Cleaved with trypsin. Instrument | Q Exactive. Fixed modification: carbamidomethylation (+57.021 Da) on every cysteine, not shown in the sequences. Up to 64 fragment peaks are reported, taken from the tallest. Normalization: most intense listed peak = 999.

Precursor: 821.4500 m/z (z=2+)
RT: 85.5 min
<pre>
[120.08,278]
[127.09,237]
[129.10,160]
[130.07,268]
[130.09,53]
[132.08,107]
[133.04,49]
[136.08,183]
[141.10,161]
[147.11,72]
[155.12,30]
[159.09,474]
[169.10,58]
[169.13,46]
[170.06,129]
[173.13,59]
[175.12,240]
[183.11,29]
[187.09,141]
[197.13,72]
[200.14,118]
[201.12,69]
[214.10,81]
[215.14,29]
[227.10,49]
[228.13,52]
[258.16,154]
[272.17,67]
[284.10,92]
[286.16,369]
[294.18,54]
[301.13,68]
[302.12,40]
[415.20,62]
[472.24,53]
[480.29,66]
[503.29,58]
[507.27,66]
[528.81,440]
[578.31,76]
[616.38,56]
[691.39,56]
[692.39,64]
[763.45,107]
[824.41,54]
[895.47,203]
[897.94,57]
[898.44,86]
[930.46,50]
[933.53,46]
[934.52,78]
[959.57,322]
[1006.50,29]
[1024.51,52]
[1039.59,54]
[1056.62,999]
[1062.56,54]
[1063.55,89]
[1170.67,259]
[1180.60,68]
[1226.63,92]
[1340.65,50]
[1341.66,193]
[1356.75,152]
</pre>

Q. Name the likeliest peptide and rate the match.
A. VWWNPPVFLSGALR
Est. probability: 98%

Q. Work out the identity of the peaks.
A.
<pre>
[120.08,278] [immonium F]
[127.09,237] [n/a]
[129.10,160] [n/a]
[130.07,268] [n/a]
[130.09,53] [n/a]
[132.08,107] [n/a]
[133.04,49] [n/a]
[136.08,183] [n/a]
[141.10,161] [n/a]
[147.11,72] [n/a]
[155.12,30] [n/a]
[159.09,474] [immonium W]
[169.10,58] [n/a]
[169.13,46] [internal PV-CO]
[170.06,129] [n/a]
[173.13,59] [internal LS-CO]
[175.12,240] [y1]
[183.11,29] [internal LS-H2O]
[187.09,141] [n/a]
[197.13,72] [internal PV]
[200.14,118] [n/a]
[201.12,69] [internal LS]
[214.10,81] [n/a]
[215.14,29] [n/a]
[227.10,49] [n/a]
[228.13,52] [n/a]
[258.16,154] [a2]
[272.17,67] [n/a]
[284.10,92] [n/a]
[286.16,369] [b2]
[294.18,54] [internal PPV]
[301.13,68] [internal WN]
[302.12,40] [n/a]
[415.20,62] [n/a]
[472.24,53] [b3]
[480.29,66] [y9++]
[503.29,58] [y5]
[507.27,66] [n/a]
[528.81,440] [y10++]
[578.31,76] [n/a]
[616.38,56] [y6]
[691.39,56] [n/a]
[692.39,64] [n/a]
[763.45,107] [y7]
[824.41,54] [n/a]
[895.47,203] [n/a]
[897.94,57] [n/a]
[898.44,86] [n/a]
[930.46,50] [n/a]
[933.53,46] [n/a]
[934.52,78] [n/a]
[959.57,322] [y9]
[1006.50,29] [n/a]
[1024.51,52] [n/a]
[1039.59,54] [y10-NH3]
[1056.62,999] [y10]
[1062.56,54] [n/a]
[1063.55,89] [n/a]
[1170.67,259] [y11]
[1180.60,68] [n/a]
[1226.63,92] [n/a]
[1340.65,50] [n/a]
[1341.66,193] [n/a]
[1356.75,152] [y12]
</pre>
Probable co-eluting peptide: IWDYEELLAGFQR/2 at m/z 820.41, with b3 = 415.20; y4 = 507.27; y5 = 578.31; y6 = 691.39; y9 = 1062.56; y11 = 1340.65